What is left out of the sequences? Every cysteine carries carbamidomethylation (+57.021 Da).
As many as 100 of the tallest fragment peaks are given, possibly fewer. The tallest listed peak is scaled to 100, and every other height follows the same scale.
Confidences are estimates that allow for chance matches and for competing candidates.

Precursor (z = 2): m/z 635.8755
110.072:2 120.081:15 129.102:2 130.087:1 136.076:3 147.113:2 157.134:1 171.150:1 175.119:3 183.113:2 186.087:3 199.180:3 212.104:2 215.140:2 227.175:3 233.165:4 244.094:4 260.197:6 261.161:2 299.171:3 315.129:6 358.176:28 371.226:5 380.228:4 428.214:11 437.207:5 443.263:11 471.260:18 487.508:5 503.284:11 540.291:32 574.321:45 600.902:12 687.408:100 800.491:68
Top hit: (-17.03)-QVFLILANELK (very strong, 99%)
Mods: cyclisation to pyroglutamate on the N-terminus
Chemical formula: C61H99N13O16
Calculated monoisotopic mass: 1269.7333 Da
Precursor error: +2.5 ppm
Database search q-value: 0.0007
Protein: Eukaryotic translation initiation factor 3 subunit M (BN1205_006590, B9PQ71)
Protein's organism: Toxoplasma gondii
Order not shown by the fragments: Q1-F3, N8-E9
Fragment annotation:
- 147.11: y1 +K
- 260.20: y2 +L
- 503.28: y4 +NE
- 574.32: y5 +A
- 687.41: y6 +L
- 800.49: y7 +I
- 358.18: b3 +(-17.03)-QVF
- 471.26: b4 +L
- 129.10: y1-H2O
- 130.09: y1-NH3
- 371.23: y3-H2O
- 183.11: a2
- 443.26: a4
- 186.09: AN internal
- 199.18: LI-CO internal
- 227.18: LI internal
- 233.17: FL-CO internal
- 244.09: NE internal
- 261.16: FL internal
- 299.17: LAN internal
- 315.13: ANE internal
- 428.21: LANE internal
- 120.08: imm F

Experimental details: The study's record names Homo sapiens and Toxoplasma gondii RH. Conditions of this sample: strain: RH AP2XII-1 mAID / AP2XI-2 mAID; material: infected human foreskin fibroblast cells; genotype: AP2XII-1 and AP2XI-2 conditional double knockdown (auxin-inducible degron); treatment: indole-3-acetic acid (AP2 depletion); time: 48 h; medium: DMEM with 10% fetal bovine serum. Protease for the digest: trypsin. Measurements were performed with Q Exactive HF as the instrument.